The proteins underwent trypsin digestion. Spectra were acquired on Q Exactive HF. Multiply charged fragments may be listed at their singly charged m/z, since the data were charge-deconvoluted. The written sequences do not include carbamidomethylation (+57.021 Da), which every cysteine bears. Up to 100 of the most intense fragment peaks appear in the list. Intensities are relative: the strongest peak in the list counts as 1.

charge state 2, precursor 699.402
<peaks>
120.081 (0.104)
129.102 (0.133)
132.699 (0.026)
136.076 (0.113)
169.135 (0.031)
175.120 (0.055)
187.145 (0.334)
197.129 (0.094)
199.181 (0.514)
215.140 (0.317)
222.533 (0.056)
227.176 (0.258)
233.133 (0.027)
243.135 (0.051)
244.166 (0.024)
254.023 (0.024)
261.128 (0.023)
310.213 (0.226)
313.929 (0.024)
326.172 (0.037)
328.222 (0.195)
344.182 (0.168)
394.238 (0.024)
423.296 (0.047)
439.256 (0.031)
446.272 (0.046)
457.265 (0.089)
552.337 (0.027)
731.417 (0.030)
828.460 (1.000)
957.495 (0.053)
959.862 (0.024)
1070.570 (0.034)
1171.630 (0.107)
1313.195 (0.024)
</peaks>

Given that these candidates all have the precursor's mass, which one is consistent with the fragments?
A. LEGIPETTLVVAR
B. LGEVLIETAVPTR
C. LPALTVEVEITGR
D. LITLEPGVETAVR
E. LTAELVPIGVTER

Answer D: LITLEPGVETAVR. Match counts for b and y ions: 2 for A, 1 for B, 2 for C, 9 for D and 2 for E.

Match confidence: 99%
Assigned peaks:
  828.460 y8
  199.181 a2
  187.145 internal IT-CO
  215.140 internal IT
  227.176 b2
  310.213 b3-H2O
  328.222 b3
  344.182 internal TLE
  1171.630 y11
  197.129 internal IT-H2O
  457.265 internal ITLE
  175.120 y1
  957.495 y9
  243.135 internal LE
  423.296 b4-H2O
  446.272 y4
  326.172 internal TLE-H2O
  1070.570 y10
  731.417 y7
  552.337 b5-H2O